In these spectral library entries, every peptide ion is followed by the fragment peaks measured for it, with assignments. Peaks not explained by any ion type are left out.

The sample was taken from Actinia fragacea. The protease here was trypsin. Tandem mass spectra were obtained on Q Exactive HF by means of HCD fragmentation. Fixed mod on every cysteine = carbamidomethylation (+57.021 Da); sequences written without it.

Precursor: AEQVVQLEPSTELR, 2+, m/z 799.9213
101.0715 37 immonium Q
173.0927 8 a2
175.1193 13 y1
200.1395 13 QV-28 internal
201.0872 23 b2
228.1347 27 QV internal
242.1501 9 QL internal
258.1087 9 EQ internal
288.2029 11 y2
327.2030 6 QVV internal
329.1458 95 b3
339.1674 8 EQV-18 internal
341.2178 7 VQL internal
357.1769 5 EQV internal
371.1926 5 QLE internal
400.2192 16 y3-17
411.1868 6 b4-17
428.2142 57 b4
499.2875 9 a5
509.2719 7 b5-18
510.2545 7 b5-17
527.2825 30 b5
655.3407 6 b6
685.3481 6 y6-17
702.3775 100 y6
768.4227 6 b7
831.4199 52 y7
944.5040 54 y8
1054.5530 11 y9-18
1055.5381 19 y9-17
1072.5621 93 y9
1171.6304 93 y10
1270.7007 22 y11
Est. probability: 99%

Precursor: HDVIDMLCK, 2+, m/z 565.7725
104.0534 14 immonium M
110.0718 100 immonium H
129.1026 70 y1-18
130.0866 32 y1-17
133.0433 18 immonium C(cam)
147.1131 60 y1
253.0935 39 b2
289.1332 9 y2-18
307.1437 37 y2
334.1523 8 b3-18
352.1617 12 b3
420.2264 10 y3
551.2669 10 y4
580.2721 23 b5
666.2970 8 y5
711.3122 20 b6
824.3972 8 b7
993.4716 12 y8
Est. probability: 99%

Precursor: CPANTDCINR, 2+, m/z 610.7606
133.0432 59 a1
141.1024 14 PA-28 internal
158.0926 8 y1-17
169.0975 25 PA internal
175.1193 49 y1
186.0873 8 AN internal
230.0958 28 a2
258.0911 19 b2
283.1393 13 PAN internal
289.1623 19 y2
329.1281 77 b3
426.1441 9 b4-17
437.6954 10 y7-18^2+
521.7380 10 y9-18^2+
522.2321 19 y9-17^2+
530.7454 56 y9^2+
562.2763 61 y4
601.7551 63 precursor-18^2+
677.3022 39 y5
778.3505 69 y6
875.3637 29 y7-17
892.3931 100 y7
963.4297 96 y8
1060.4838 21 y9
Est. probability: 99%

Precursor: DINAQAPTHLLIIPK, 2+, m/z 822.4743
101.0709 4 immonium Q
110.0711 3 immonium H
129.1018 14 y1-18
147.1121 10 y1
158.0917 4 NA-28 internal
186.0864 9 NA internal
200.1019 4 AQ internal
201.1223 33 a2
211.1433 3 IP internal
226.1537 16 y2-18
229.1171 20 b2
244.1644 100 y2
314.1444 12 NAQ internal
343.1594 37 b3
357.2477 12 y3
385.1807 3 NAQA internal
414.1962 21 b4
449.2479 5 PTHL internal
516.3317 3 y9^2+
525.2283 4 b5-17
542.2547 5 b5
551.8475 3 y10^2+
562.3317 12 PTHLL internal
583.4135 3 y5
596.2656 5 b6-17
607.3663 3 y11-17^2+
613.2910 8 b6
675.4147 23 PTHLLI internal
708.4182 6 y13^2+
948.4493 4 b9
1031.6555 38 y9
1061.5283 11 b10
1102.6951 25 y10
1174.6149 20 b11
1213.7273 5 y11-17
1230.7523 8 y11
1287.6993 34 b12
1301.7889 6 y12
1383.7529 4 b13-17
1400.7839 30 b13
1415.8317 4 y13
Est. probability: 99%